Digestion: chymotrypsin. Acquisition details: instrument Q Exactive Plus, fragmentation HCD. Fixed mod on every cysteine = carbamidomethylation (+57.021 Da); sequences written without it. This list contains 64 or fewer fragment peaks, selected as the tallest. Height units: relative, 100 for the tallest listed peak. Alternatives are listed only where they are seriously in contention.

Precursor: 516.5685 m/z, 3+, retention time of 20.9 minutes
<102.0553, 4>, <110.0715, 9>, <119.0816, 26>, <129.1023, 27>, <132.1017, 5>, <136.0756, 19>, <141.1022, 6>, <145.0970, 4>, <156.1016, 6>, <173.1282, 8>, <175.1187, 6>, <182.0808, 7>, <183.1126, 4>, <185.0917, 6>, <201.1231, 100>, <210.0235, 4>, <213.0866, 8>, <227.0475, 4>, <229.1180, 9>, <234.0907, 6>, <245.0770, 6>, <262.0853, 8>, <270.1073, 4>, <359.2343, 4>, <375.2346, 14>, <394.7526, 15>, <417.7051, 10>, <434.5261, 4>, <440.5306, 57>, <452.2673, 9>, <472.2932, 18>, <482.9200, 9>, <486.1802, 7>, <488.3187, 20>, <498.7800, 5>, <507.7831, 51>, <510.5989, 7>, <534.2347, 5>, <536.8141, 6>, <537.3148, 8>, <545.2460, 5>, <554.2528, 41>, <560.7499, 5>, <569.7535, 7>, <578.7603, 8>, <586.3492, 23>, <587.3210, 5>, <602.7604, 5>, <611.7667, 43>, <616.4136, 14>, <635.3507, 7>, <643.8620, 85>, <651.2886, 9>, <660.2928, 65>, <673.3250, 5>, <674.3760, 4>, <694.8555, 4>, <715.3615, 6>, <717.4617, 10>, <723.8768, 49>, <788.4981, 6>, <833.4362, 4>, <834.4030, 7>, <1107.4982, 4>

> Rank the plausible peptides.
DIPDGTDCHRKAY (confidence 99%)

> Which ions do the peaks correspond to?
* 110.0715 = Imm-H
* 136.0756 = Imm-Y
* 182.0808 = y1
* 201.1231 = a2
* 229.1180 = b2
* 270.1073 = internal-PDG
* 417.7051 = y6++
* 440.5306 = y11+++
* 486.1802 = internal-PDGTD
* 537.3148 = y4
* 545.2460 = y9-H2O++
* 554.2528 = y9++
* 602.7604 = y10-H2O++
* 611.7667 = y10++
* 651.2886 = y11-H2O++
* 660.2928 = y11++
* 674.3760 = y5
* 834.4030 = y6
* 1107.4982 = y9